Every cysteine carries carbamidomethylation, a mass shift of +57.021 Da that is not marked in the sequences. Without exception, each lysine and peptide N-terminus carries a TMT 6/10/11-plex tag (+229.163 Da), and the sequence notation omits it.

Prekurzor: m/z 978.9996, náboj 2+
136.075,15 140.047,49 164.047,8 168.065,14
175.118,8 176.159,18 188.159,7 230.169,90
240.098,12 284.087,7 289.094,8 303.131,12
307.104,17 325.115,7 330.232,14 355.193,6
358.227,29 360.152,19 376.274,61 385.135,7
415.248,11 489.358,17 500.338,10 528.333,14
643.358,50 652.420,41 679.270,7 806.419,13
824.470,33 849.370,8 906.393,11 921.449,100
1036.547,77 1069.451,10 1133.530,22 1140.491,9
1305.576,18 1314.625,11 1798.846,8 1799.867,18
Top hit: QGLDYDPDGDYIK
Certainty: 0.99
PTMs: only the fixed ones
Bonds covered: 10 of 12
Source protein: Cryptochrome DASH (NEMVEDRAFT_v1g219650, A7SYS9)
Position in protein: 428-440
Protein's organism: Nematostella vectensis
Measured neutral mass: 1955.985 Da
Order not fixed by the main ion series: P7-D8, G9-D10
Peak assignments: 136.075 = immonium Y, 230.169 = whole tag, 330.232 = a1, 358.227 = b1, 376.274 = y1, 385.135 = int DPDG, 415.248 = b2, 489.358 = y2, 500.338 = a3, 528.333 = b3, 643.358 = b4, 652.420 = y3, 806.419 = b5, 824.470 = y5, 921.449 = b6, 1036.547 = y7, 1133.530 = b8, 1305.576 = b10, 1314.625 = y9

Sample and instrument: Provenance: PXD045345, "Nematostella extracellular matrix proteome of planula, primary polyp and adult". Sampled organism(s): Nematostella vectensis. Conditions of this sample: material: decellularized mesoglea (extracellular matrix). Proteins were subjected to digestion with trypsin. Instrument = Q Exactive.